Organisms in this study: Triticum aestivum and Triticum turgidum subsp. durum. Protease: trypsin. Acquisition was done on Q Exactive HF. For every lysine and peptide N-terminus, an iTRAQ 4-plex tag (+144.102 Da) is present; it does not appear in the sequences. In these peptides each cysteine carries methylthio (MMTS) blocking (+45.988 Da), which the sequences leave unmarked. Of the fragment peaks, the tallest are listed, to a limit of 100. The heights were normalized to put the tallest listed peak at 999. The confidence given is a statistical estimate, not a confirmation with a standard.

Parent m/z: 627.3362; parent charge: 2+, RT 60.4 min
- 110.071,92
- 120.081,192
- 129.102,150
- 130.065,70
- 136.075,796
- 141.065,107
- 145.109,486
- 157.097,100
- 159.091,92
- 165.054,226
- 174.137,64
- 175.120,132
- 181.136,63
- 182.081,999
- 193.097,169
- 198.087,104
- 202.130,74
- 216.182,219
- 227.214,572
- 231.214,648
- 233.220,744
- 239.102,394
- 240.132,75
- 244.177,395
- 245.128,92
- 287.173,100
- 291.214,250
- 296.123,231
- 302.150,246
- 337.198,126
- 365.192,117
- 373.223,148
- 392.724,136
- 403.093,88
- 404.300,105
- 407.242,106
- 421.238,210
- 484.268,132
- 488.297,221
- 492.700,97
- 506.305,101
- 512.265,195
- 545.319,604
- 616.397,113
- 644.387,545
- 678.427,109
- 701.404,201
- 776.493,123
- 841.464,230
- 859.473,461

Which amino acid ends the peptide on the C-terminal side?
Tyrosine, written Y.

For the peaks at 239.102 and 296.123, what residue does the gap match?
The residue matching the gap of 57.021 is glycine (G), residue mass 57.021.

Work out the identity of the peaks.
120.081 is immonium F, 129.102 is internal GV-CO, 136.075 is immonium Y, 145.109 is tag ion, 157.097 is internal GV, 182.081 is y1, 216.182 is a1, 239.102 is y2, 244.177 is b1, 245.128 is internal PF, 296.123 is y3, 302.150 is internal PFG, 488.297 is b3, 545.319 is b4, 644.387 is b5, 701.404 is b6, 841.464 is b8-H2O, 859.473 is b8

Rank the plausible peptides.
1) VPFGVGTGVGGY, probability 0.99

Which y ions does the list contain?
y1, y2 and y3.